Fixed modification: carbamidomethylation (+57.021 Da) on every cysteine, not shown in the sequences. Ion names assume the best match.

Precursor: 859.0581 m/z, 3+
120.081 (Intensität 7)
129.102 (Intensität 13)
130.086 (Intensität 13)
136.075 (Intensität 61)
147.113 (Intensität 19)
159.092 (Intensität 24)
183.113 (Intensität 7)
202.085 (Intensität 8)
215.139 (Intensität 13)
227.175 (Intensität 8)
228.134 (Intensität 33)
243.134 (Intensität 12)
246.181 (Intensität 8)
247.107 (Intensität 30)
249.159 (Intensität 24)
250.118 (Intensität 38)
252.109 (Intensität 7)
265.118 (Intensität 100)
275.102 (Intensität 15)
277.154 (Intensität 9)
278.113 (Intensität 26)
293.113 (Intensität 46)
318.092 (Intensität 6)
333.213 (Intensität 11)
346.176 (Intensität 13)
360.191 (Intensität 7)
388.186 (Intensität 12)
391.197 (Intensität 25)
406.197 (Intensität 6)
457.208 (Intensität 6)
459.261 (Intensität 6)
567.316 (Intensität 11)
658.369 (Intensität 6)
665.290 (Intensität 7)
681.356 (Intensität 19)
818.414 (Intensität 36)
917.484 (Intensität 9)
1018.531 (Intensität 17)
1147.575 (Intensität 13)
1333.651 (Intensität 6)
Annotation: 120.08 is F immonium; 129.10 is y1-H2O; 130.09 is y1-NH3; 136.08 is Y immonium; 147.11 is y1; 159.09 is W immonium; 215.14 is internal IE-CO; 228.13 is internal IN; 243.13 is internal IE; 246.18 is y2; 249.16 is internal YI-CO; 250.12 is internal NY-CO; 252.11 is internal HN; 265.12 is a2; 275.10 is b2-H2O; 277.15 is internal YI; 278.11 is internal NY; 293.11 is b2; 318.09 is internal SDD; 333.21 is y3; 388.19 is b3-H2O; 391.20 is internal YIN; 406.20 is b3; 567.32 is y5; 665.29 is b5-H2O; 681.36 is y6; 818.41 is y7; 917.48 is y8; 1018.53 is y9; 1147.58 is y10; 1333.65 is y11
Proposed peptides:
#1 EYINYIESDDWETVHNSFSVK: secure
Modifications: none | Molecular formula: C116H163N27O40 | Theoretical neutral mass: 2574.1551 Da | Precursor mass error: -1.0 ppm | Share of listed intensity explained: 88% | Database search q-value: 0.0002 | Protein: AMP-binding protein (TDE_0040, Q73RP5) | Species: Treponema denticola | Residues the ladder does not order: E1-Y2, N4-D10, S17-F18

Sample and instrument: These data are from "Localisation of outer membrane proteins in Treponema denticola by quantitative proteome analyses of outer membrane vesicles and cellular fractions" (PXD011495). Sample species: Treponema denticola ATCC 35405. Sample details: strain: ATCC 35405. The proteins were cleaved with trypsin. The instrument was Q Exactive.